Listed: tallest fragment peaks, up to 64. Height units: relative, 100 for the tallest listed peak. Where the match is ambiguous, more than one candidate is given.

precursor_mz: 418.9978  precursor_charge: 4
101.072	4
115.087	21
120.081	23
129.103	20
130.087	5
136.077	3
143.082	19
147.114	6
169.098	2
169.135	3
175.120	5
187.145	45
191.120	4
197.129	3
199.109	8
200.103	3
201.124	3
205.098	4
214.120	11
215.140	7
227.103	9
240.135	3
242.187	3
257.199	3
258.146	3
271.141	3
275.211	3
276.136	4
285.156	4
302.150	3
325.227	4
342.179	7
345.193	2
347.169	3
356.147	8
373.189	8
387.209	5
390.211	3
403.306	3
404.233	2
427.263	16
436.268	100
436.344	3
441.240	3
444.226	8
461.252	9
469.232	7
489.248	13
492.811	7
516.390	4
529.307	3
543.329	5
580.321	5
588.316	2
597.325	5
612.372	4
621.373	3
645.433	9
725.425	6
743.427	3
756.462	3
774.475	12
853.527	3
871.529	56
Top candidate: AAAAFGVTIPEELKKK, secure
Mass error: +3.7 ppm
Explained intensity: 84%
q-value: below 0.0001
Observed mass: 1671.962 Da
Stretches of unproven order: F5-G6
Identified fragments:
101.072	4 [none]
115.087	21 [a2]
120.081	23 [immonium F]
129.103	20 [y1-H2O]
130.087	5 [y1-NH3]
136.077	3 [none]
143.082	19 [b2]
147.114	6 [y1]
169.098	2 [none]
169.135	3 [none]
175.120	5 [none]
187.145	45 [internal-TI-CO]
191.120	4 [none]
197.129	3 [internal-TI-H2O]
199.109	8 [internal-PE-CO]
200.103	3 [none]
201.124	3 [internal-VT]
205.098	4 [internal-FG]
214.120	11 [b3]
215.140	7 [internal-TI]
227.103	9 [internal-PE]
240.135	3 [internal-GVT-H2O]
242.187	3 [internal-LK]
257.199	3 [y2-H2O]
258.146	3 [internal-GVT]
271.141	3 [none]
275.211	3 [y2]
276.136	4 [internal-AFG]
285.156	4 [b4]
302.150	3 [none]
325.227	4 [none]
342.179	7 [none]
345.193	2 [none]
347.169	3 [none]
356.147	8 [internal-PEE]
373.189	8 [none]
387.209	5 [none]
390.211	3 [none]
403.306	3 [y3]
404.233	2 [none]
427.263	16 [y7-H2O^2]
436.268	100 [y7^2]
436.344	3 [none]
441.240	3 [internal-TIPE]
444.226	8 [none]
461.252	9 [a6]
469.232	7 [internal-IPEE]
489.248	13 [b6]
492.811	7 [y8^2]
516.390	4 [y4]
529.307	3 [none]
543.329	5 [y9^2]
580.321	5 [none]
588.316	2 [b7]
597.325	5 [internal-PEELK]
612.372	4 [y11-H2O^2]
621.373	3 [none]
645.433	9 [y5]
725.425	6 [internal-PEELKK]
743.427	3 [none]
756.462	3 [y6-H2O]
774.475	12 [y6]
853.527	3 [none]
871.529	56 [y7]

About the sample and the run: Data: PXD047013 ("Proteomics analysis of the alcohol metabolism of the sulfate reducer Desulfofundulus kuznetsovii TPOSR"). Origin (species): Desulfofundulus sp. TPOSR. Experimental condition: strain: TPOSR (DSM 110707); genome: GCF_011393055.1; material: cells; treatment: lactate (20 mM) as electron donor; time: mid-exponential phase. Digestion: trypsin. Fragmentation by HCD; spectra measured on Orbitrap Exploris 480.